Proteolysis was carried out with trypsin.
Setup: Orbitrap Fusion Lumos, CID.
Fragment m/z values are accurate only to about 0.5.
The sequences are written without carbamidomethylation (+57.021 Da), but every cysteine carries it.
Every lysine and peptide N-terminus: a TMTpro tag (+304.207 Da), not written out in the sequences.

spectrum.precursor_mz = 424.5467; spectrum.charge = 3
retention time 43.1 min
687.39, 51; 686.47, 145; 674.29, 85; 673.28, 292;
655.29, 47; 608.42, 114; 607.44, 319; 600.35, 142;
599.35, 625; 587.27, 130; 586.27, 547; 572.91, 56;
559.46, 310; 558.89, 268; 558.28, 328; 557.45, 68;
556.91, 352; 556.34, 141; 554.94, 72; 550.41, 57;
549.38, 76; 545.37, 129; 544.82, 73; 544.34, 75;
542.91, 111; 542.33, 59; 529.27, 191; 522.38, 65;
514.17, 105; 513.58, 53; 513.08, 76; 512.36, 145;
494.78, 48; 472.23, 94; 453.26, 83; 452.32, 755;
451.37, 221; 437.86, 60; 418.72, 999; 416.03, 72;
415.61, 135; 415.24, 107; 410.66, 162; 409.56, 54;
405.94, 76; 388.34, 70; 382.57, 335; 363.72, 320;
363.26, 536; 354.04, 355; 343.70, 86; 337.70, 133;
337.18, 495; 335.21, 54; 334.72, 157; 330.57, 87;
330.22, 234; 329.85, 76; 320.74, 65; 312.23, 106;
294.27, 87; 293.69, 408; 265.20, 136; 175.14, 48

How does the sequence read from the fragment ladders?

The precursor's neutral mass is 1270.618 Da, given m/z 424.5467 and charge 3+.

In the y series, reading runs from the C-terminus and begins at water plus a proton (19.018):
y1 175.14: +156.12 = R
y2 312.23: +137.09 = H
y3 472.23: +160.00 = C(+57.02)
y4 529.27: +57.04 = G
y5 586.27: +57.00 = G
y6 673.28: +87.01 = S
Whole peptide (MH+) minus the last y ion: 598.35 = a gap (could be F + F, or F + M(+15.99), or M + Y, or M(+15.99) + M(+15.99), after taking off the terminal +304.21, in either order)

b series, N-terminal residue first, counted from a proton (1.007):
b1 452.32: +451.31 = F with the terminal +304.21
b2 599.35: +147.03 = F
b3 686.47: +87.12 = S

The peptide comes out as FFSGGCHR, calculated mass 1270.620 Da.

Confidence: 99%
Peak identities: y(1) = 175.14, y(2) = 312.23, y(3) = 472.23, y(4) = 529.27, y(4)++ = 265.20, y(5) = 586.27, y(5)++ = 293.69, y(6) = 673.28, y(6)++ = 337.18, y(7)++ = 410.66, b(1) = 452.32, b(2) = 599.35, b(3) = 686.47, b(7)++ = 549.38, y(6)-H2O = 655.29, b(4)-H2O++ = 363.26, parent-H2O+++ = 418.72, b(1) 13C = 453.26, y(5) 13C = 587.27, b(2) 13C = 600.35, y(6) 13C = 674.29, b(3) 13C = 687.39